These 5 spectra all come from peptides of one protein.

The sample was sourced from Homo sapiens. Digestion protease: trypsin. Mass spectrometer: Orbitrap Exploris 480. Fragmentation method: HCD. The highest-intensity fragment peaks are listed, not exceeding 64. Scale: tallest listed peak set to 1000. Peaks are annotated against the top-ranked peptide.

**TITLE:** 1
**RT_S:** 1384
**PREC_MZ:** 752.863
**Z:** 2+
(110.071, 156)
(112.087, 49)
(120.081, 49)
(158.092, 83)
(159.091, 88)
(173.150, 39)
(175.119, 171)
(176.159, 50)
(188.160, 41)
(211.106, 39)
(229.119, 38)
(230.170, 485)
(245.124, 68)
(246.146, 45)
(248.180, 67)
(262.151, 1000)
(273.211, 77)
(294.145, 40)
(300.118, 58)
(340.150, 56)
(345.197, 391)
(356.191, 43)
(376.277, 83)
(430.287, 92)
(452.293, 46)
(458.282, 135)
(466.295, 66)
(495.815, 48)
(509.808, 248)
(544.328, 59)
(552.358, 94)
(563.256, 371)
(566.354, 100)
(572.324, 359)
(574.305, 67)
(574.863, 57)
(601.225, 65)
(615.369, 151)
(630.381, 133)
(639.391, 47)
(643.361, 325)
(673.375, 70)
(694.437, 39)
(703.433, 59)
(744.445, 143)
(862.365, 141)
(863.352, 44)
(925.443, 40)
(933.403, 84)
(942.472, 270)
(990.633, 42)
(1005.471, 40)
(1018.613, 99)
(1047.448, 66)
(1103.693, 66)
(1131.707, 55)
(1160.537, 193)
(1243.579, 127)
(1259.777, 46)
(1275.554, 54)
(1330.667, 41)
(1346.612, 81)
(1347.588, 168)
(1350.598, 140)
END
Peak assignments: {"y1": 175.119, "y2": 262.151, "y4": 563.256, "y7": 862.365, "y8": 933.403, "y9": 1047.448, "y10": 1160.537, "b1": 345.197, "b2": 458.282, "b3": 572.324, "b4": 643.361, "b7": 942.472, "b9": 1243.579, "y1-NH3": 158.092, "y2-NH3": 245.124, "b7-NH3": 925.443, "a2": 430.287, "a3": 544.328, "a4": 615.369, "int(PSD)": 300.118, "int(PSDWD)": 601.225, "imm R-NH3": 112.087, "imm W": 159.091, "cleaved tag": 230.170}
Assignment: [+229.1629]-DLNAPSDWDSR
Reliability: 0.99
Runners-up: none found

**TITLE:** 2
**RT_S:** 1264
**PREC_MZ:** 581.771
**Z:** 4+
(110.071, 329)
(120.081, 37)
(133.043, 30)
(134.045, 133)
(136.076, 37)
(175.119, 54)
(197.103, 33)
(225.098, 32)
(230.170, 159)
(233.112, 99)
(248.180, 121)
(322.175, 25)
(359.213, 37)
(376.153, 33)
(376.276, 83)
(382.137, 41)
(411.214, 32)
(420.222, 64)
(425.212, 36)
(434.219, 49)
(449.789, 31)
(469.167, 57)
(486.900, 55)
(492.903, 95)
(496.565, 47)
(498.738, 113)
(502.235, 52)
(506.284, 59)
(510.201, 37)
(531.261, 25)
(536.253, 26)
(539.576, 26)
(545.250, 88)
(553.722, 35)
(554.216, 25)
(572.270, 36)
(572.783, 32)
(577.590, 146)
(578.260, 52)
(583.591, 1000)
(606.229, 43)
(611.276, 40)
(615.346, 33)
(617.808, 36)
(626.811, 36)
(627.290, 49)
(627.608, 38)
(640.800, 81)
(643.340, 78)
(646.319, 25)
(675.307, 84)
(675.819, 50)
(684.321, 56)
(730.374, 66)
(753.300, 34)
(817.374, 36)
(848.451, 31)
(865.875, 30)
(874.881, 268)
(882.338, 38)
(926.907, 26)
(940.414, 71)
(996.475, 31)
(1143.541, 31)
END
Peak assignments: {"y1": 134.045, "y2": 233.112, "b1": 359.213, "b2": 506.284, "b3": 643.340, "b3++": 322.175, "b4": 730.374, "b5++": 434.219, "b6": 996.475, "b6++": 498.738, "b7": 1143.541, "b7++": 572.270, "b8++": 640.800, "b9++": 684.321, "b10+++": 502.235, "b11++": 817.374, "b11+++": 545.250, "b12++": 874.881, "b12+++": 583.591, "b13++": 940.414, "b5-H2O++": 425.212, "b9-H2O++": 675.307, "b12-H2O++": 865.875, "a3": 615.346, "int(HS-CO)": 197.103, "int(HS)": 225.098, "int(HED)": 382.137, "int(SHED)": 469.167, "imm H": 110.071, "imm F": 120.081, "cleaved tag": 230.170}
Assignment: [+229.1629]-EFHSHEFHSHEDMLVVD
Reliability: 0.99
Runners-up: none found

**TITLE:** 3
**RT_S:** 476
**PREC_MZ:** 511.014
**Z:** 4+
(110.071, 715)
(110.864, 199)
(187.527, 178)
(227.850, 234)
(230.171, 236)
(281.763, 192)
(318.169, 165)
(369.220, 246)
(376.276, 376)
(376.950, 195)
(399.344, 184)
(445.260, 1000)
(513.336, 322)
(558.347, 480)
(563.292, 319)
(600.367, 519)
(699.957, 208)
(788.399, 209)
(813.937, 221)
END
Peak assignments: {"y1": 376.276, "y2": 513.336, "y3": 600.367, "y4++": 369.220, "y8++": 563.292, "b2": 445.260, "b3": 558.347, "b5": 788.399, "imm H": 110.071, "cleaved tag": 230.171}
Assignment: [+229.1629]-SQLDDQSAETHSHK[+229.1629]
Reliability: 0.99
Runners-up: none found

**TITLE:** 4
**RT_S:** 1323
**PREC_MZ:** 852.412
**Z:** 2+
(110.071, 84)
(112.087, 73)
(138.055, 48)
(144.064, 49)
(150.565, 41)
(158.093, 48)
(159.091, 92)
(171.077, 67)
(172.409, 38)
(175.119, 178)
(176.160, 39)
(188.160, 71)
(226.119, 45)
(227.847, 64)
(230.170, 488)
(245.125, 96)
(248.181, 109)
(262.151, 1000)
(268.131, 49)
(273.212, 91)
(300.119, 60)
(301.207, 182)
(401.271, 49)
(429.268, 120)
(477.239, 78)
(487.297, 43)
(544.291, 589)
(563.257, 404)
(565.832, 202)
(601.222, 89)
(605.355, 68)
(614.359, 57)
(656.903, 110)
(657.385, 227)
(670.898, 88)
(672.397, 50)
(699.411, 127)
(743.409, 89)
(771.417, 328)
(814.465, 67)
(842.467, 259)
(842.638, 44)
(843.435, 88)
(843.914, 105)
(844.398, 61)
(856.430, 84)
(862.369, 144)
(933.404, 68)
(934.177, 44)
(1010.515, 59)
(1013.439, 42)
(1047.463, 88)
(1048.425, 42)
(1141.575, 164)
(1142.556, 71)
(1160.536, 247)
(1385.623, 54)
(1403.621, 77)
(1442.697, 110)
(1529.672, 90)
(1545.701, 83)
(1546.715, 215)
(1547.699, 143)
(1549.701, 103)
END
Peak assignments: {"y1": 175.119, "y2": 262.151, "y4": 563.257, "y7": 862.369, "y8": 933.404, "y9": 1047.463, "y10": 1160.536, "y12": 1403.621, "b1": 301.207, "b2": 429.268, "b3": 544.291, "b4": 657.385, "b5": 771.417, "b6": 842.467, "b9": 1141.575, "b11": 1442.697, "y1-NH3": 158.093, "y2-NH3": 245.125, "y12-H2O": 1385.623, "a1": 273.212, "a2": 401.271, "a6": 814.465, "precursor-NH3++": 843.914, "int(PSD)": 300.119, "int(PSDWD)": 601.222, "imm R-NH3": 112.087, "imm W": 159.091, "cleaved tag": 230.170}
Assignment: [+229.1629]-AQDLNAPSDWDSR
Reliability: 0.99
Runners-up: none found

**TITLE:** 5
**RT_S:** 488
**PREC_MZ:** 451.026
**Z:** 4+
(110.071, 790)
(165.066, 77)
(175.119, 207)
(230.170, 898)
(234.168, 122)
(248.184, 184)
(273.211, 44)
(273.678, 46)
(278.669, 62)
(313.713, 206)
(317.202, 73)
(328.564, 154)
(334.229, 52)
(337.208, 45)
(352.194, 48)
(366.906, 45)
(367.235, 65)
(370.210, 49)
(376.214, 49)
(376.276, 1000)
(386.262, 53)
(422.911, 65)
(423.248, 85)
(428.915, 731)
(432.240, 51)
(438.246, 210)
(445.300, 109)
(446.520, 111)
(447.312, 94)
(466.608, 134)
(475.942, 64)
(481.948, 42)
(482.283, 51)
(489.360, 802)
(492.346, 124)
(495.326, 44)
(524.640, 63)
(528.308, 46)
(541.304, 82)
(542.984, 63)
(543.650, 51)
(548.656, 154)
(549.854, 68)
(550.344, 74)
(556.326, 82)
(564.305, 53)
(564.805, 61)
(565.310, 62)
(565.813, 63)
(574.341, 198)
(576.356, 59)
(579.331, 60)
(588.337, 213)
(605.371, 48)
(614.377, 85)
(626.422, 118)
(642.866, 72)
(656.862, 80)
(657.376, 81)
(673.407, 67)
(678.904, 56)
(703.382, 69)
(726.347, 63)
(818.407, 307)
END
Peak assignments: {"y1": 376.276, "y2": 489.360, "y3": 626.422, "y3++": 313.713, "y4++": 492.346, "y4+++": 328.564, "y5++": 549.854, "y5+++": 366.906, "y6++": 614.377, "y7++": 678.904, "b2": 445.300, "b3": 574.341, "b4": 703.382, "b4++": 352.194, "b5": 818.407, "b6++": 588.337, "b7++": 656.862, "b7+++": 438.246, "b8+++": 475.942, "y6-H2O++": 605.371, "b3-H2O": 556.326, "b3-H2O++": 278.669, "b6-H2O++": 579.331, "precursor-H2O++++": 446.520, "int(K[+229.1629]H)": 495.326, "imm H": 110.071, "cleaved tag": 230.170}
Assignment: SK[+229.1629]EEDK[+229.1629]HLK[+229.1629]
Reliability: 0.99
Runners-up: none found

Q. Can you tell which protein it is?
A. Osteopontin (SPP1, P10451).

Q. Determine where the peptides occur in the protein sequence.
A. AQDLNAPSDWDSR (208-220), DLNAPSDWDSR (210-220), SQLDDQSAETHSHK (228-241), EFHSHEFHSHEDMLVVD (272-288), SKEEDKHLK (291-299).

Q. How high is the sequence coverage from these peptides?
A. Of the 314 residues in the protein, the peptides cover 53, or 17%.